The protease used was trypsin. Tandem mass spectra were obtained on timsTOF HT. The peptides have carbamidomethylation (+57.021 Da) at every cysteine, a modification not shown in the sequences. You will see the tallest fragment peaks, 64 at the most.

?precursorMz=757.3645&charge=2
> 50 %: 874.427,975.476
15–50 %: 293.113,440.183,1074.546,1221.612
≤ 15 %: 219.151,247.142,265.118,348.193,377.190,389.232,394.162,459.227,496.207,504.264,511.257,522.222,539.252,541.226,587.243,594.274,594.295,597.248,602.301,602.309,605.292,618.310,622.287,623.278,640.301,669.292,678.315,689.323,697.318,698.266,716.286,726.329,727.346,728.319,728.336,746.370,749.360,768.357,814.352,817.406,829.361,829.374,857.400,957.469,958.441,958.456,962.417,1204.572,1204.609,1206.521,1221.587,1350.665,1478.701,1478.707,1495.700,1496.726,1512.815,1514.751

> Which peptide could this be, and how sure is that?
- YEFVTGAQNDEIK - very strong, 99%

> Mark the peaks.
265.118 a2; 293.113 b2; 348.193 internal FVT; 440.183 b3; 504.264 y4; 511.257 a4; 539.252 b4; 602.301 y11-H2O++; 618.310 y5; 622.287 b5-H2O; 640.301 b5; 697.318 b6; 746.370 y6; 768.357 b7; 817.406 y7; 857.400 y8-NH3; 874.427 y8; 957.469 y9-H2O; 958.441 y9-NH3; 975.476 y9; 1074.546 y10; 1221.612 y11; 1350.665 y12